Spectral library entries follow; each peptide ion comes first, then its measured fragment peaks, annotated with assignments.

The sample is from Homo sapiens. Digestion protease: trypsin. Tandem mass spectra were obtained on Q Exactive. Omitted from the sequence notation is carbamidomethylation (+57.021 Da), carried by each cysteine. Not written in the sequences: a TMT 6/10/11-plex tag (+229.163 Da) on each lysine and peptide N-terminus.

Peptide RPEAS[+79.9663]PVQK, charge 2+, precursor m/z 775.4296
110.071 10
112.087 4 R-NH3 immonium
159.133 4
167.082 4
175.156 8
176.159 15
185.071 4
188.159 12
230.170 100 intact tag
247.196 6
248.180 29
313.243 5
341.249 11
344.249 74
367.162 5
369.244 18
376.275 36 y1
386.271 57 b1
387.254 4
483.322 4 b2
487.308 4 y2-NH3
504.333 24 y2
567.344 4
584.370 11 a3
595.341 10 b3-NH3
603.404 5 y3
612.366 26 b3
613.377 4
655.408 5 a4
666.378 4 b4-NH3
683.404 4 b4
700.455 48 y4
712.444 5
717.436 5
717.926 24
726.438 62 p-H3PO4^2+
735.396 5
735.447 41
752.424 52 b5-H3PO4
769.478 5 y5-H3PO4
797.478 4
840.513 12 y6-H3PO4
858.522 4
909.475 5
920.546 5
1048.604 7
1049.590 4
1066.608 33 y8-H3PO4
1076.599 7 b8-H3PO4
1084.620 11
1094.613 13
1111.644 8
1112.631 5
1222.705 6
1266.750 5
1276.731 11
1277.726 13
1293.744 22
1294.744 52
1294.886 4
1311.753 12
1312.756 20
1322.741 6
1323.752 7
Estimated confidence: confident, 99%

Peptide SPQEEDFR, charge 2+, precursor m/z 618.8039
112.087 8 R-NH3 immonium
115.086 12
116.070 6
120.081 30 F immonium
144.065 4
153.066 5
154.049 4
158.092 18 y1-NH3
167.081 37
171.076 10
175.119 44 y1
175.156 5
176.159 9
185.055 5
188.159 13
189.087 10
190.097 13
199.071 12
210.025 6
215.084 10
217.081 10
226.118 14
230.170 79 intact tag
231.061 5
235.107 6
241.081 5
243.079 9
287.150 4
289.207 18 a1
305.160 16 y2-NH3
307.168 4
308.171 8
317.201 23 b1
322.187 100 y2
350.182 4
351.185 5
355.161 9 int. PQE
366.192 4
368.196 4
376.275 19
408.243 4
409.240 4
410.248 5
426.217 6
427.214 7
433.296 62
439.247 7
440.245 5
484.203 4 int. PQEE
514.318 5 a3
542.313 10 b3
548.323 24
566.255 4 y4
599.230 7 int. PQEED
643.360 7 a4
645.339 4
663.349 17
671.355 10 b4
778.377 10
800.396 4 b5
915.423 19 b6
920.409 12 y7
1078.475 8
1079.477 10
Estimated confidence: confident, 99%

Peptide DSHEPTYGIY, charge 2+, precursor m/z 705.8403
110.071 16 H immonium
136.075 30 Y immonium
143.117 12 int. GI-CO
153.101 3
155.081 3
165.054 5
171.112 24 int. GI
173.149 4
175.118 4
181.096 18 int. PT-H2O
182.081 8 y1
199.107 13 int. PT
209.091 7
221.091 3 int. YG
225.098 5 int. SH
230.170 20 intact tag
237.123 5 int. TY-CO
247.107 5 int. TY-H2O
262.144 4
265.117 3 int. TY
271.149 59
273.212 6
285.147 44
295.165 3 y2
322.139 4 int. TYG
334.174 4 y3-H2O
335.670 18
344.159 4
345.196 29 b1
349.668 66
354.141 4 int. SHE
375.191 5
376.274 9
398.194 46 b5^2+
404.233 12 a2
414.216 6 b2-H2O
419.190 8 int. PTYG
425.715 6
426.704 6
430.707 5
432.228 38 b2
433.296 9
434.720 5
439.713 31 b6-H2O^2+
448.717 11 b6^2+
494.239 3
507.247 5
516.253 3
523.281 4
539.277 5
541.291 43 a3
546.380 3
549.755 3 b8-H2O^2+
551.276 8 b3-H2O
558.761 4 b8^2+
569.286 81 b3
654.340 4
657.375 3
670.333 40 a4
680.318 3 b4-H2O
698.328 100 b4
795.383 3 b5
878.417 5 b6-H2O
896.428 4 b6
Estimated confidence: confident, 99%

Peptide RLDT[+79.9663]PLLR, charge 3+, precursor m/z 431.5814
112.087 16 R-NH3 immonium
115.086 15
116.070 17
141.066 8
153.102 10
156.113 16
158.092 24 y1-NH3
167.081 10
172.628 7
175.119 100 y1
181.097 6
183.149 25 int. PL-CO
193.639 47 b1^2+
199.180 7
199.652 50
209.128 7
211.144 22 int. PL
229.176 27
230.170 29 intact tag
242.681 12
247.196 11
248.180 7
249.673 10 y4^2+
256.163 11
262.681 9
271.176 22 y2-NH3
288.202 33 y2
293.697 77
307.694 52 b3^2+
329.238 13
335.215 15
336.224 6
341.250 9
344.222 18
344.250 14
349.213 96 b4-H3PO4^2+
358.218 10
366.224 6
369.244 38
375.228 16
376.275 8
383.742 12
384.731 11
390.250 9
397.739 46 b5-H3PO4^2+
398.921 46 p-H3PO4^3+
401.286 32 y3
404.925 37
440.285 30
440.319 25
449.289 11
454.281 15 b6-H3PO4^2+
463.285 11
468.312 41
481.312 14 y4-NH3
498.339 91 y4
520.322 7
520.819 11
581.376 8 y5-H3PO4
597.355 17 b3-NH3
680.392 7
710.418 11
809.485 7 y7-H3PO4
879.559 7
Estimated confidence: confident, 99%